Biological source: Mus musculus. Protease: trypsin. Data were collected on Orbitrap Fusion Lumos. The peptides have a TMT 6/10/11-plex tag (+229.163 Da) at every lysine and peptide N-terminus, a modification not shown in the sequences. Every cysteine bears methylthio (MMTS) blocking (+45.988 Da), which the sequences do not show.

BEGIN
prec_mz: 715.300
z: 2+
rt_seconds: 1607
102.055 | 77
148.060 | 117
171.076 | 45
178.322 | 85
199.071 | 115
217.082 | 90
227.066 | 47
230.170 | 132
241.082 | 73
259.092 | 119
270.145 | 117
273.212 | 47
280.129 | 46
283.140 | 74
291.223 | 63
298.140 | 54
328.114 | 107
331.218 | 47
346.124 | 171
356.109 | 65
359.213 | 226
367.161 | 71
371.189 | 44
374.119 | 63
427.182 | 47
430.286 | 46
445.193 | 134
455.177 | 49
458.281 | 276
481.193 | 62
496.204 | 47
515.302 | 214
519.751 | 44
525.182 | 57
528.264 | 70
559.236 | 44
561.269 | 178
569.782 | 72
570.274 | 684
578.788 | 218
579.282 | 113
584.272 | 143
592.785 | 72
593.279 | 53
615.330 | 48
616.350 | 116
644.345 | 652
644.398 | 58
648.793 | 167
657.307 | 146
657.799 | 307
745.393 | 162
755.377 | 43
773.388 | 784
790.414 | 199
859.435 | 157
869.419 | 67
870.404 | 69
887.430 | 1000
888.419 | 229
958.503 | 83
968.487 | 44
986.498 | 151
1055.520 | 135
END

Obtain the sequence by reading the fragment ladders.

Neutral precursor mass: 1428.585 Da, from m/z 715.300 at charge 2+.

Reading the b ions from the N-terminus, with a proton (1.007) as the start:
b1 359.213: +358.206 = E with the terminal +229.16
b2 458.281: +99.068 = V
b3 515.302: +57.021 = G
b4 644.345: +129.043 = E
b5 773.388: +129.043 = E
b6 887.430: +114.042 = N
b7 986.498: +99.068 = V
Gap from the last b ion to MH+ - H2O: 425.08 = an unresolved gap

What the steps support is EVGEENV<425.08>; they leave the rest open.

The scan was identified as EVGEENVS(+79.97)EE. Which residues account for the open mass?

S(+79.97)EE accounts for the 425.08 gap (calc. 425.084).
Total: 1428.586 Da calculated, 1428.585 Da from the precursor.

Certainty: 99%
Fragment annotation:
Imm-E: 102.055
y1: 148.060
intact tag: 230.170
y2-18: 259.092
a1: 331.218
y3-98: 346.124
b1: 359.213
a2: 430.286
y4-98: 445.193
b2: 458.281
b3: 515.302
y5-98: 559.236
a4: 616.350
b4: 644.345
a5: 745.393
b5-18: 755.377
b5: 773.388
a6: 859.435
b6-18: 869.419
b6-17: 870.404
b6: 887.430
a7: 958.503
b7-18: 968.487
b7: 986.498
b8-98: 1055.520